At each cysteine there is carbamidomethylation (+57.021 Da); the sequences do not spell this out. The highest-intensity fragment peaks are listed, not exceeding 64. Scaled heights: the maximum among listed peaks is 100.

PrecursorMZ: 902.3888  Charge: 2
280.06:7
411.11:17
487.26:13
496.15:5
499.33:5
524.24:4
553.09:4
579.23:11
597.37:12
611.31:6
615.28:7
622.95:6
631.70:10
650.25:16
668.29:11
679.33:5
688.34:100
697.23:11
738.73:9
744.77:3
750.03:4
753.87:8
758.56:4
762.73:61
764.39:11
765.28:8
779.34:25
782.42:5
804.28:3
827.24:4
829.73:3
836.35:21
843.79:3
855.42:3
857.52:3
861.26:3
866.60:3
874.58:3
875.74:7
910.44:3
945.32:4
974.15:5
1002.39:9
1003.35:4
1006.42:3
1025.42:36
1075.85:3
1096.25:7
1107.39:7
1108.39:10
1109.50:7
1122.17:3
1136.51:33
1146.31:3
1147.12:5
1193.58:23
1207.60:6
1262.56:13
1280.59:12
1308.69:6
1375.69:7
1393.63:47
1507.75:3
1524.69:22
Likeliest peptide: [+27.9949]-HMAQTANQDPASIMFN, probability 75%
Observed mass: 1802.763 Da
Fragment ions: 411.11 = y3; 524.24 = y4; 611.31 = y5; 779.34 = y7; 1136.51 = y10; 1207.60 = y11; 1308.69 = y12; 496.15 = b4; 668.29 = b6; 782.42 = b7; 910.44 = b8; 1025.42 = b9; 1193.58 = b11; 1280.59 = b12; 1393.63 = b13; 697.23 = b13^2+; 1524.69 = b14; 762.73 = b14^2+; 836.35 = b15^2+; 579.23 = b5-H2O; 650.25 = b6-H2O; 764.39 = b7-H2O; 1262.56 = b12-H2O; 1375.69 = b13-H2O; 688.34 = b13-H2O^2+; 597.37 = b5 or b11^2+

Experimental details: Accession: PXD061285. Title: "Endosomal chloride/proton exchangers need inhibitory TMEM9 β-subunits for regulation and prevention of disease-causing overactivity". Organism: Mus musculus. Brain membranes solubilized in ComplexioLyte 47, antibody affinity purification on magnetic beads, short SDS-PAGE, gel cut into >50 and <50 kDa sections, in-gel trypsin digestion; nano-C18 LC, Orbitrap Elite positive mode, CID top-10 DDA. Proteolysis was carried out with trypsin. Fragmentation by CID; spectra measured on LTQ Orbitrap Elite. MS2 resolution: low (0.5 m/z tolerance).